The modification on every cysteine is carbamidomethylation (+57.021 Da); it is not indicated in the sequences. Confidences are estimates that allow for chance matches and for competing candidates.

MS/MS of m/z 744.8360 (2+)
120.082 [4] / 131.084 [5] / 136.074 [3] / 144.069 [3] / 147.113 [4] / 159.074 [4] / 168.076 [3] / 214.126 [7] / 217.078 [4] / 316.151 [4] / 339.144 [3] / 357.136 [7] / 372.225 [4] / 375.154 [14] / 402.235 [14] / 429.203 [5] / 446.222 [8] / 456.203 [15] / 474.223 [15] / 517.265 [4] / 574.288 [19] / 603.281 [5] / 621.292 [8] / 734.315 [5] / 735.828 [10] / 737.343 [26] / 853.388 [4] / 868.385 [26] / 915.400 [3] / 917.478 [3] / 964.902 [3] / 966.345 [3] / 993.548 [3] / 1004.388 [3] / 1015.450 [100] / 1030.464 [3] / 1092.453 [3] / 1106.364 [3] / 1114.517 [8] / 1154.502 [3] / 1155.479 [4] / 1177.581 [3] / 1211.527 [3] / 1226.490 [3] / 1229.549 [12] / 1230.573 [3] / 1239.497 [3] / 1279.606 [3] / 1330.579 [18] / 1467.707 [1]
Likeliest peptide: SATDVFMYGDGPTK (confidence 0.99)
Chemical formula: C65H97N15O23S; Monoisotopic mass: 1487.6602 Da; Bonds covered: 10 of 13; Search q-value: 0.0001; Precursor neutral mass: 1487.657 Da; Order not shown by the fragments: S1-A2, G11-T13
Annotation: 120.082 = imm(F) | 136.074 = imm(Y) | 147.113 = y1 | 159.074 = b2 | 316.151 = TDV internal | 357.136 = b4-18 | 375.154 = b4 | 402.235 = y4 | 446.222 = a5 | 456.203 = b5-18 | 474.223 = b5 | 517.265 = y5 | 574.288 = y6 | 603.281 = b6-18 | 621.292 = b6 | 734.315 = b7-18 | 735.828 = parent-18^2 | 737.343 = y7 | 868.385 = y8 | 915.400 = b8 | 1015.450 = y9 | 1114.517 = y10 | 1211.527 = y11-18 | 1229.549 = y11 | 1330.579 = y12

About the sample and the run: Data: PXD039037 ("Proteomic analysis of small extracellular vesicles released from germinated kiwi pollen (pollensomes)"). Species of origin: Actinidia chinensis. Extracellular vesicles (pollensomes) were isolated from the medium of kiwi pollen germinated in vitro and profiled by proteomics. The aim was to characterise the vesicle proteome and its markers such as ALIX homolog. Sample details: material: extracellular vesicles from pollen; treatment: germinated pollen; medium: germination medium (10% sucrose, boric acid, calcium nitrate). The digesting enzyme was trypsin. The instrument was TripleTOF 6600.